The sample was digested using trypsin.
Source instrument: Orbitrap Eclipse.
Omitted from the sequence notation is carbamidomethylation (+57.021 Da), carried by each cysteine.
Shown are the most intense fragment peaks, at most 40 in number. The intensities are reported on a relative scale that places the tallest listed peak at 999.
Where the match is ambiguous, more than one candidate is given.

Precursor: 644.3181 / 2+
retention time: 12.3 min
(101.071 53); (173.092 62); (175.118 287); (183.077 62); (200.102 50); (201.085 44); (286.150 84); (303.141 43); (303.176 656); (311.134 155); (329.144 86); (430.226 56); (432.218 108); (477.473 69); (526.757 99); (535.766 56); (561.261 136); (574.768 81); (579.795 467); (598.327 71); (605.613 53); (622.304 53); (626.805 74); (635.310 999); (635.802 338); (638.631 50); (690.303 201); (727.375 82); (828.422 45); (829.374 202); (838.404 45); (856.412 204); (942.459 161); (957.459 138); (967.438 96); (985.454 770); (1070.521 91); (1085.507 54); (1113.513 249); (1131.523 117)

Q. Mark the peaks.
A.
- y1 +R, 175.118
- y2 +Q, 303.176
- y3 +E, 432.218
- y4 +E, 561.261
- y5 +E, 690.303
- y9++, 579.795
- b2 +EA, 201.085
- b3 +Q, 329.144
- b5 +LR, 598.327
- b6 +E, 727.375
- b7 +E, 856.412
- b8 +E, 985.454
- b9 +Q, 1113.513
- y2-NH3, 286.150
- y6-NH3, 829.374
- y7-NH3, 942.459
- y8-NH3, 1070.521
- y8-NH3++, 535.766
- b2-H2O, 183.077
- b3-H2O, 311.134
- b7-H2O, 838.404
- b8-H2O, 967.438
- a2, 173.092
- a7, 828.422
- a8, 957.459
- precursor-H2O++, 635.310
- precursor-NH3++, 635.802
- int AQ, 200.102
- immonium Q, 101.071

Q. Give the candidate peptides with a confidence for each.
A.
1. EAQLREEEQR, probability 99%

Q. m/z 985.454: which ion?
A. Ion: b8. m/z: 985.454. Corresponds to the first 8 residues (EAQLREEE), charge 1+.